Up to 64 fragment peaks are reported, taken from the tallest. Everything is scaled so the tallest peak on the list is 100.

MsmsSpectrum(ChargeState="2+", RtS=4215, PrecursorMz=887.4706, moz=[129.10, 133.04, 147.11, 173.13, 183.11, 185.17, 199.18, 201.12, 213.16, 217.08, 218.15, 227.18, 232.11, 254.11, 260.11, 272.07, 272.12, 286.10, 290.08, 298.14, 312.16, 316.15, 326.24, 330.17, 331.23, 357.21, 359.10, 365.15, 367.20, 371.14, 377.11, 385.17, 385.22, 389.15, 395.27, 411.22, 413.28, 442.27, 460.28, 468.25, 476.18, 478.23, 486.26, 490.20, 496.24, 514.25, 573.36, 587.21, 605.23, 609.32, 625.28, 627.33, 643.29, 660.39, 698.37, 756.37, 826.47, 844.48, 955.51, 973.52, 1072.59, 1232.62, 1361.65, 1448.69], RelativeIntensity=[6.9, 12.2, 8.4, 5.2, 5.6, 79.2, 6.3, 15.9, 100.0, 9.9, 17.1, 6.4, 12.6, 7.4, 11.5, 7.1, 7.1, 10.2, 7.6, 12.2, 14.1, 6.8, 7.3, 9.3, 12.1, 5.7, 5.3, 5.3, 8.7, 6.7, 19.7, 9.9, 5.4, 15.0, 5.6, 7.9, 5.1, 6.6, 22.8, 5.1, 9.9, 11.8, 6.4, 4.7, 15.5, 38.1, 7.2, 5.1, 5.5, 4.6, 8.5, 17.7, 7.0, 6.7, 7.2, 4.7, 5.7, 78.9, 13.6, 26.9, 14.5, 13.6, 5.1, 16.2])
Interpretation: VLISEC[Carbamidomethyl]VEPSSIEIAK
Match confidence: 99%
Formula: C77H132N18O27S; Calculated mass: 1772.9230 Da; Precursor error: +2.1 ppm; Explained intensity: 80%; Backbone bonds with an ion: 13 of 15; Source protein: Glycine cleavage system P protein, subunit 1 (gcvP1, Q73M84); Protein positions: 151-166; Protein's organism: Treponema denticola; Neutral mass: 1772.927 Da; Order not fixed by the main ion series: V1-L2, P9-S10
Marked peaks: 129.10 y1-H2O | 133.04 Imm-C(cam) | 147.11 y1 | 185.17 a2 | 199.18 internal LI-CO | 201.12 y2-NH3 | 213.16 b2 | 217.08 internal SE | 218.15 y2 | 227.18 internal LI | 232.11 internal C[Carbamidomethyl]V-CO | 254.11 internal PSS-H2O | 260.11 internal C[Carbamidomethyl]V | 272.07 internal EC[Carbamidomethyl]-H2O | 272.12 internal PSS | 290.08 internal EC[Carbamidomethyl] | 312.16 internal ISE-H2O | 326.24 b3 | 330.17 internal ISE | 331.23 y3 | 359.10 internal SEC[Carbamidomethyl]-H2O | 371.14 internal EC[Carbamidomethyl]V-H2O | 377.11 internal SEC[Carbamidomethyl] | 389.15 internal EC[Carbamidomethyl]V | 395.27 b4-H2O | 413.28 b4 | 442.27 y4-H2O | 460.28 y4 | 476.18 internal SEC[Carbamidomethyl]V | 490.20 internal ISEC[Carbamidomethyl] | 514.25 internal PSSIE | 573.36 y5 | 627.33 internal PSSIEI | 660.39 y6 | 826.47 y8-H2O | 844.48 y8 | 955.51 y9-H2O | 973.52 y9 | 1072.59 y10 | 1232.62 y11 | 1448.69 y13

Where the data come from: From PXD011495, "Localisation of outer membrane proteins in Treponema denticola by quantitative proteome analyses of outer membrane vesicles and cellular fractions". Taxonomy: Treponema denticola ATCC 35405. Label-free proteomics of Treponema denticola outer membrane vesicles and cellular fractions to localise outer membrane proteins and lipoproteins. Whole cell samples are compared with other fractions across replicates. The sample was digested using trypsin. Acquisition: HCD on Q Exactive.